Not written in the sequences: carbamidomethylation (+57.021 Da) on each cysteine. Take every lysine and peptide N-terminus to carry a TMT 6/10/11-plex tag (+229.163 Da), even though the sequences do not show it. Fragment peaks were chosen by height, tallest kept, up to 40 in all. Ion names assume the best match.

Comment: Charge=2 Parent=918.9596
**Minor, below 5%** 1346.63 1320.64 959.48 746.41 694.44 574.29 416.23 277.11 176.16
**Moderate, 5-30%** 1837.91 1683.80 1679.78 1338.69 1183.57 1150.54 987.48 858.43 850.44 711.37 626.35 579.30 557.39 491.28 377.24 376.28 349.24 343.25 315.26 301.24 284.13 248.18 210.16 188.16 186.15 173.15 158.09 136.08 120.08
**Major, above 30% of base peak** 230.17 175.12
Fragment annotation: 120.08 (imm(F)), 136.08 (imm(Y)), 158.09 (y1-NH3), 175.12 (y1), 230.17 (whole tag), 349.24 (a1), 377.24 (b1), 491.28 (b2), 574.29 (y5), 626.35 (a3), 711.37 (b4), 850.44 (y7), 858.43 (b5), 959.48 (a6), 987.48 (b6), 1150.54 (b7), 1183.57 (y10), 1320.64 (b9), 1346.63 (y11)
Potential peptides:
#1 FNYGFEYLGVQDR (prob. 0.99)
Formula: C83[13C]4H122N19[15N]O24
Calculated monoisotopic mass: 1835.9045 Da
Mass error: +0.1 ppm
Bond coverage: 10 of 12
Measured neutral mass: 1835.905 Da
Order not fixed by the main ion series: V10-D12

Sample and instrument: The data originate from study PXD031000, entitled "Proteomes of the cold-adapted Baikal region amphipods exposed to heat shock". Sample conditions: organism: Eulimnogammarus cyaneus; material: whole body; mixed conditions: heat shock (24.6 °C, 24 h), control 6 °C before and after exposition, pooled reference. Digestion of the proteins employed trypsin. Acquisition was done on Q Exactive. Peaks come from MaxQuant's processed lists, in which most multiply charged fragments are given as 1+.